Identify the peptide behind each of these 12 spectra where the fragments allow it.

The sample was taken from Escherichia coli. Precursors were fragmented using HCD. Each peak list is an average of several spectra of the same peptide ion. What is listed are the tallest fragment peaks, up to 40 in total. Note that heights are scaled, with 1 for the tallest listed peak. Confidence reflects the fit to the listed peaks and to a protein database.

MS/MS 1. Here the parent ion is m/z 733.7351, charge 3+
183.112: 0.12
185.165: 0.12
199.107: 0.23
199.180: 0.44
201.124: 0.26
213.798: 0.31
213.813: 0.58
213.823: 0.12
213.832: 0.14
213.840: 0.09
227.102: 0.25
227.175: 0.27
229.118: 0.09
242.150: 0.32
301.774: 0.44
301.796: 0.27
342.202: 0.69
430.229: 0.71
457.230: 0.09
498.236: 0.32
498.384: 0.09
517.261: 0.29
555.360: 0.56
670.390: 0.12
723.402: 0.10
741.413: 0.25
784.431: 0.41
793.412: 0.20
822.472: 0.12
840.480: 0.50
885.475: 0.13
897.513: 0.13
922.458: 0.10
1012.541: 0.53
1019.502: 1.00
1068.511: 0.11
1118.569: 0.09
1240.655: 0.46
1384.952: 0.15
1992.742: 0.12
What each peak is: 430.23 = y4, 517.26 = y5, 793.41 = y7, 922.46 = y8, 1019.50 = y9, 1118.57 = y10, 741.41 = b8, 840.48 = b9, 723.40 = b8-H2O, 822.47 = b9-H2O, 242.15 = a3
Putative peptide: PATLSTGLVIQVPEYLSPGEK
Reliability: 0.90
PTMs: none
Calculated monoisotopic mass: 2198.1835 Da
Backbone bonds with an ion: 8 of 20
Species: Escherichia coli

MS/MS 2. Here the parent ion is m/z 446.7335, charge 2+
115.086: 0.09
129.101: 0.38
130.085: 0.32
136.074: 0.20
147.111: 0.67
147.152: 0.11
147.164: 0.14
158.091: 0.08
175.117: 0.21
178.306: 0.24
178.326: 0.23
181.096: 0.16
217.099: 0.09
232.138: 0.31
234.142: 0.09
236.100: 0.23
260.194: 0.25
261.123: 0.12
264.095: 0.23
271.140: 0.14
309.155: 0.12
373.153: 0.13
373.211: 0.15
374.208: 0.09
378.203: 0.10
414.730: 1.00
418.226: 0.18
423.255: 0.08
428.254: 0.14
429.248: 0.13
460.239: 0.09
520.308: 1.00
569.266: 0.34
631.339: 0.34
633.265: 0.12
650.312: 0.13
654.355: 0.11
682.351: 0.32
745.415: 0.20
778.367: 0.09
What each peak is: 147.11 = y1, 260.19 = y2, 423.26 = y3, 520.31 = y4, 745.42 = y6, 373.21 = y6(2+), 373.15 = b3, 633.27 = b5, 129.10 = y1-H2O, 130.09 = y1-NH3, 631.34 = y5-NH3, 181.10 = b2-CH4SO, 309.16 = b3-CH4SO, 569.27 = b5-CH4SO, 682.35 = b6-CH4SO, 217.10 = a2, 414.73 = parent-CH4SO(2+), 374.21 = int. PYI, 136.07 = imm(Y)
Putative peptide: M[Oxidation]PQPYIK
Reliability: 0.99
PTMs: oxidation on M1
Calculated monoisotopic mass: 891.4524 Da
Backbone bonds with an ion: 5 of 6
Species: Escherichia coli

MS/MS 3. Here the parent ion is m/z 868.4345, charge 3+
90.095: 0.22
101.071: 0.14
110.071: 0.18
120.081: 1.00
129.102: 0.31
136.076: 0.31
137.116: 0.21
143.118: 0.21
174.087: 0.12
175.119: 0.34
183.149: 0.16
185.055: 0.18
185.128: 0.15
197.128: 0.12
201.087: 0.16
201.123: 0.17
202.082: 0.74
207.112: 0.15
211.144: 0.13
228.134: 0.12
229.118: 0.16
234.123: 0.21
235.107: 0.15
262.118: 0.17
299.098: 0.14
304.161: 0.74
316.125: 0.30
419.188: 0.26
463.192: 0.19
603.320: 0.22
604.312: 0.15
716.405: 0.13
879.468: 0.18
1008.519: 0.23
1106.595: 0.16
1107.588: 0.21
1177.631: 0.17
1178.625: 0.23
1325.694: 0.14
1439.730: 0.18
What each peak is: 175.12 = y1, 304.16 = y2, 419.19 = y3, 604.31 = y5, 1008.52 = y8, 1107.59 = y9, 1178.63 = y10, 1325.69 = y11, 1439.73 = y12, 202.08 = b2, 316.13 = b3, 463.19 = b4, 201.09 = y3-H2O(2+), 185.06 = b2-NH3, 299.10 = b3-NH3, 174.09 = a2, 228.13 = int. LN, 234.12 = int. NF-CO, 262.12 = int. NF, 101.07 = imm(Q), 120.08 = imm(F), 136.08 = imm(Y)
Putative peptide: NSNFFGLVDGLNFAVQYLGKN[Deamidated]ER
Reliability: 0.75
Other candidates: NSNFFGLVDGLN[Deamidated]FAVQYLGKNER (0.20)
Too few site-determining ions to place the modification firmly.
Species: Escherichia coli

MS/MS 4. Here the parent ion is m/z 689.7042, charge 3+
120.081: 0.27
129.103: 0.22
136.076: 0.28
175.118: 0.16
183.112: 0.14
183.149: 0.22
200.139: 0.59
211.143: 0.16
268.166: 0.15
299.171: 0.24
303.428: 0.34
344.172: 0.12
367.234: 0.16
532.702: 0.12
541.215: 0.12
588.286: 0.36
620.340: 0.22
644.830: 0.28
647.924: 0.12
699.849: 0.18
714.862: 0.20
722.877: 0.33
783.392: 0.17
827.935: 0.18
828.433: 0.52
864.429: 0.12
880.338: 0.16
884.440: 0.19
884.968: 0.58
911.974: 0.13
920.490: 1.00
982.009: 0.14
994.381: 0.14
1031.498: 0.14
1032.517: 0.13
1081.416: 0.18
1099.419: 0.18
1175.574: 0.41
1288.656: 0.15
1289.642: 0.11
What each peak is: 175.12 = y1, 714.86 = y12(2+), 828.43 = y14(2+), 884.97 = y15(2+), 920.49 = y16(2+), 299.17 = b3, 911.97 = y16-NH3(2+), 200.14 = a2, 120.08 = imm(F), 136.08 = imm(Y)
Putative peptide: NLALNIESRGYTVSIFNR
Reliability: 0.90
PTMs: none
Calculated monoisotopic mass: 2066.0909 Da
Backbone bonds with an ion: 5 of 17
Species: Escherichia coli

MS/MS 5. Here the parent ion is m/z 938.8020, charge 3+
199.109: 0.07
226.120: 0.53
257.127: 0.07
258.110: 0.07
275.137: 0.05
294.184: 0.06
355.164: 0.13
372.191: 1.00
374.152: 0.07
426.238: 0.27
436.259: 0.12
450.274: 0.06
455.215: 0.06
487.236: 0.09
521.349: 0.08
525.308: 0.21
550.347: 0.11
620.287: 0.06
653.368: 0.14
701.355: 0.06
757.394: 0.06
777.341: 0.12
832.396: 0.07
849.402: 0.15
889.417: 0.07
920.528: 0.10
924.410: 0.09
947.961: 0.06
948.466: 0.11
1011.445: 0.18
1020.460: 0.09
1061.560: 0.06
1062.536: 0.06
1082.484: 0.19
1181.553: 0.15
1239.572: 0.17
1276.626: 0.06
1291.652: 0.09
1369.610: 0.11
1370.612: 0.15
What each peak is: 275.14 = y2, 372.19 = y3, 653.37 = y6, 920.53 = y9, 832.40 = b7, 889.42 = b8, 1020.46 = b9, 1369.61 = b12, 257.13 = y2-H2O, 258.11 = y2-NH3, 355.16 = y3-NH3, 436.26 = int. PAVPA, 455.22 = int. PLED, 701.36 = int. PLEDFV, 1370.61 = b12 13C
Putative peptide: MPLEDFVGMFAMPTLN[Deamidated]VPAVPAIPQQ
Reliability: 0.90
PTMs: deamidation on N16
Calculated monoisotopic mass: 2813.3842 Da
Backbone bonds with an ion: 8 of 25

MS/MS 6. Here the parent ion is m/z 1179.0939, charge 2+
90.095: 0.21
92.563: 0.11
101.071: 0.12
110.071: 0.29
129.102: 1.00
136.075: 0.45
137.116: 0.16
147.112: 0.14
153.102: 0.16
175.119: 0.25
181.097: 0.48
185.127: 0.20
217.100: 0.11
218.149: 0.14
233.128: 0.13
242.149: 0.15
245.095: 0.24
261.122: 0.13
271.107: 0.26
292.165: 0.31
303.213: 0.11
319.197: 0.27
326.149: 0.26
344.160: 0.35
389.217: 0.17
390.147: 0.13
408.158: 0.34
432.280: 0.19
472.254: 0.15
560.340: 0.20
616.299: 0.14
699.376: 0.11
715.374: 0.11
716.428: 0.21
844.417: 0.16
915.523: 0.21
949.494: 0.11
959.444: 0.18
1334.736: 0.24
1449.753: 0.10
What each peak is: 147.11 = y1, 218.15 = y2, 319.20 = y3, 432.28 = y4, 560.34 = y5, 716.43 = y7, 915.52 = y9, 1334.74 = y13, 1449.75 = y14, 245.10 = b2, 408.16 = b3, 129.10 = y1-H2O, 181.10 = b2-CH4SO, 344.16 = b3-CH4SO, 390.15 = b3-H2O, 472.25 = b4-CH4SO, 616.30 = b6-CH4SO, 715.37 = b7-CH4SO, 844.42 = b8-CH4SO, 959.44 = b9-CH4SO, 217.10 = a2, 389.22 = int. PYK, 101.07 = imm(Q), 136.08 = imm(Y)
Putative peptide: M[Oxidation]PYKGSVEN[Deamidated]GAYKAQGVQLTAK
Reliability: 0.99
PTMs: oxidation on M1 and deamidation on N9
Calculated monoisotopic mass: 2356.1733 Da
Backbone bonds with an ion: 11 of 21
Species: Escherichia coli

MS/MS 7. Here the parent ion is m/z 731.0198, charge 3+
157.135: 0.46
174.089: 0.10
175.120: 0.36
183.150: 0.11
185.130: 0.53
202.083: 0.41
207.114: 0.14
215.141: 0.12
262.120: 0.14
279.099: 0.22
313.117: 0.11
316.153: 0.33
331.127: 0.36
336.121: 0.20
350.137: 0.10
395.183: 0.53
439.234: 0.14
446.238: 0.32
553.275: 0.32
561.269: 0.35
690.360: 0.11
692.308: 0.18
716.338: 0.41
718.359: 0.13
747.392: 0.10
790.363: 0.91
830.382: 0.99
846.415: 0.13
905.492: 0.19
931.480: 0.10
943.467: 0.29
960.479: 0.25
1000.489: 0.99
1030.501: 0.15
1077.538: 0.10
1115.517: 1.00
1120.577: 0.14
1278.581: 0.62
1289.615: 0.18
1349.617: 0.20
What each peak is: 175.12 = y1, 446.24 = y4, 561.27 = y5, 692.31 = y6, 395.18 = y7(2+), 1030.50 = y10, 202.08 = b2, 331.13 = b3, 1289.62 = b13, 313.12 = b3-H2O, 174.09 = a2
Putative peptide: NSEIGFAKENAAGIPMDAAER
Reliability: 0.90
PTMs: none
Calculated monoisotopic mass: 2190.0375 Da
Backbone bonds with an ion: 9 of 20
Species: Escherichia coli

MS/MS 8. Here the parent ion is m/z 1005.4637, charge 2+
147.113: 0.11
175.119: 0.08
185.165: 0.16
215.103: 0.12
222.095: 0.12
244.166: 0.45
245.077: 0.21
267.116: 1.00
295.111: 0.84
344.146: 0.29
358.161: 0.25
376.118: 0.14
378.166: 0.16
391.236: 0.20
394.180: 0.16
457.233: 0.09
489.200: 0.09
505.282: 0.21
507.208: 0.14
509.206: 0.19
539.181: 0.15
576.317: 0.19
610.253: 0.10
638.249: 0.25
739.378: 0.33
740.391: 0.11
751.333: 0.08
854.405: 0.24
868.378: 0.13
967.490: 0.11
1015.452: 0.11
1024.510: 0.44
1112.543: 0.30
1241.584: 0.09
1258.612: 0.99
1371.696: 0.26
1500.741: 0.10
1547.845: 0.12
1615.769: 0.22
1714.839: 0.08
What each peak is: 147.11 = y1, 244.17 = y2, 391.24 = y3, 295.11 = b2, 394.18 = b3, 509.21 = b4, 638.25 = b5, 751.33 = b6, 1241.58 = y11-H2O, 267.12 = a2, 610.25 = a5, 215.10 = int. VD, 245.08 = int. DE, 344.15 = int. VDE, 358.16 = int. DEI, 378.17 = int. YVD, 457.23 = int. VDEI, 507.21 = int. YVDE
Putative peptide: MYVDEIFSGLDYAN[Deamidated]FPK
Reliability: 0.99
PTMs: deamidation on N14
Calculated monoisotopic mass: 2008.9128 Da
Backbone bonds with an ion: 8 of 16
Species: Escherichia coli

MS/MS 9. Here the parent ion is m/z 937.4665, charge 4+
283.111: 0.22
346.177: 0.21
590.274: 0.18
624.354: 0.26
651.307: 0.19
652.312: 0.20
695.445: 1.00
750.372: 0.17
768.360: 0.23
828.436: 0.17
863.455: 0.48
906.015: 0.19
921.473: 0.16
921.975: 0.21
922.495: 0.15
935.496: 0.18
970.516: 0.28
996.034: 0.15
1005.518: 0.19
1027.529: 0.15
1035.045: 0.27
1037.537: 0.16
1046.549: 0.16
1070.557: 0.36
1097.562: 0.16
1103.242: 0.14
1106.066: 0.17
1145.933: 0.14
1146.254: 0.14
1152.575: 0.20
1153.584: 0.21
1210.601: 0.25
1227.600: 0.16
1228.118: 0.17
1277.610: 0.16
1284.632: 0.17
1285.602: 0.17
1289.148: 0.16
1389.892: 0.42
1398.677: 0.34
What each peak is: 624.35 = y5, 922.50 = y8, 1037.54 = y9, 1152.58 = y10, 863.46 = y15(2+), 970.52 = y17(2+), 1035.05 = y18(2+), 1070.56 = y19(2+), 1106.07 = y20(2+), 1228.12 = y22(2+), 1284.63 = y23(2+), 1027.53 = y27(3+), 1146.25 = y30(3+), 590.27 = b9(2+), 1097.56 = y20-NH3(2+), 1289.15 = b22-H2O(2+), 283.11 = a2, 921.47 = parent-CH4SO(4+), 1153.58 = y10 13C
Putative peptide: M[Oxidation]YQDLIRNELN[Deamidated]EAAETLANFLKDDANIHAIQR
Reliability: 0.80
Other candidates: M[Oxidation]YQDLIRN[Deamidated]ELNEAAETLANFLKDDANIHAIQR (0.10)
Too few site-determining ions to place the modification firmly.
Species: Escherichia coli

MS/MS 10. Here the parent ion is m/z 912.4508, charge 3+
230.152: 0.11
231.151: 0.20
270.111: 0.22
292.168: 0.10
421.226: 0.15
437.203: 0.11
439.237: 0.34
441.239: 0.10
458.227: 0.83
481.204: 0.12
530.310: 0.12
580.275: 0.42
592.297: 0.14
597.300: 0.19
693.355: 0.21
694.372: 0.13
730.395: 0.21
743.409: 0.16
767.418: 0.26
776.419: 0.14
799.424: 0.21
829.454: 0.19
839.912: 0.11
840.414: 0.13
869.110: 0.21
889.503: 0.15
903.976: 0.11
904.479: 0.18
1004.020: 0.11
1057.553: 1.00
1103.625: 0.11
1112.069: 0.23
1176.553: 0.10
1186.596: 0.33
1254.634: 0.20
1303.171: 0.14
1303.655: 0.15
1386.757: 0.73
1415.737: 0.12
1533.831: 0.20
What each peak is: 530.31 = y5, 730.40 = y7, 829.45 = y8, 1057.55 = y10, 1186.60 = y11, 1415.74 = y13, 839.91 = b15(2+), 270.11 = int. PGD, 840.41 = b15(2+) 13C
Putative peptide: MPGDLSEYSVIQTKEPMVAEGQVAR
Reliability: 0.90
PTMs: none
Calculated monoisotopic mass: 2734.3306 Da
Backbone bonds with an ion: 6 of 24

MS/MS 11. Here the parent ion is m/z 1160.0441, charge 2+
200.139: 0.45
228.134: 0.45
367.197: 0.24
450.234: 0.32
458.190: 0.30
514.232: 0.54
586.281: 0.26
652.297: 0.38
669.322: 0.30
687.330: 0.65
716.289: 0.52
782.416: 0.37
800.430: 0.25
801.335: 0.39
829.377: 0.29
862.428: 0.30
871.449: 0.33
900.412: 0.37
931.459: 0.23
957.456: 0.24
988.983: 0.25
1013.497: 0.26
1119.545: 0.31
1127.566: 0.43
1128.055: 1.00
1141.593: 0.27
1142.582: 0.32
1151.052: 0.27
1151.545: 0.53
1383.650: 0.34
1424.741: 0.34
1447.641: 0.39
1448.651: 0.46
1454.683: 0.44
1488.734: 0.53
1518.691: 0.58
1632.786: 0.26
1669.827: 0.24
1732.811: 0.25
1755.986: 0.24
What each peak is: 367.20 = y3, 514.23 = y4, 716.29 = y6, 829.38 = y7, 957.46 = y8, 1448.65 = y12, 1632.79 = y14, 931.46 = y16(2+), 988.98 = y17(2+), 228.13 = b2, 458.19 = b4, 586.28 = b5, 687.33 = b6, 800.43 = b7, 871.45 = b8, 450.23 = y4-CH4SO, 652.30 = y6-CH4SO, 1669.83 = y15-CH4SO, 669.32 = b6-H2O, 782.42 = b7-H2O, 200.14 = a2, 1128.06 = parent-CH4SO(2+), 1151.05 = parent-H2O(2+), 1151.55 = parent-NH3(2+)
Putative peptide: NLDDKTIASFQQ[Deamidated]QLSDM[Oxidation]GYK
Reliability: 0.50
Other candidates: NLDDKTIASFQ[Deamidated]QQLSDM[Oxidation]GYK (0.40); NLDDKTIASFQQQ[Deamidated]LSDM[Oxidation]GYK (0.10)
Too few site-determining ions to place the modification firmly.
Species: Escherichia coli

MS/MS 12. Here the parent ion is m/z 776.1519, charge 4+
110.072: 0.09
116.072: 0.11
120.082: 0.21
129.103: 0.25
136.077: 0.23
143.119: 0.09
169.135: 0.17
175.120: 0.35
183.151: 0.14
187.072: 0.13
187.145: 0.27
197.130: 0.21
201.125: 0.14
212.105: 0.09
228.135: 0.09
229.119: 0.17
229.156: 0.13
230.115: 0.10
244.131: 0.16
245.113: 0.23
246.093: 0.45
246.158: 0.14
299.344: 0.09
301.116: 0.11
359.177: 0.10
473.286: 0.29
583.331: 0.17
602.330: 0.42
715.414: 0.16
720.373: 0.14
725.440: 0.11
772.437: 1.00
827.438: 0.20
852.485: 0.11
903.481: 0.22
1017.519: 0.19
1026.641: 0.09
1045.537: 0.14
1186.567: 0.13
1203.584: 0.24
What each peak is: 175.12 = y1, 246.16 = y2, 473.29 = y4, 602.33 = y5, 715.41 = y6, 772.44 = y7, 903.48 = y8, 1017.52 = y9, 1203.58 = y11, 246.09 = b2, 359.18 = b3, 1186.57 = y11-NH3, 169.14 = int. PV-CO, 187.07 = int. GE, 197.13 = int. PV, 228.14 = int. NL, 244.13 = int. KN[Deamidated], 301.12 = int. GEN
Putative peptide: MNLTELKN[Deamidated]TPVSELITLGENMGLENLAR
Reliability: 0.85
PTMs: deamidation on N8
Calculated monoisotopic mass: 3100.5784 Da
Backbone bonds with an ion: 11 of 27
Species: Escherichia coli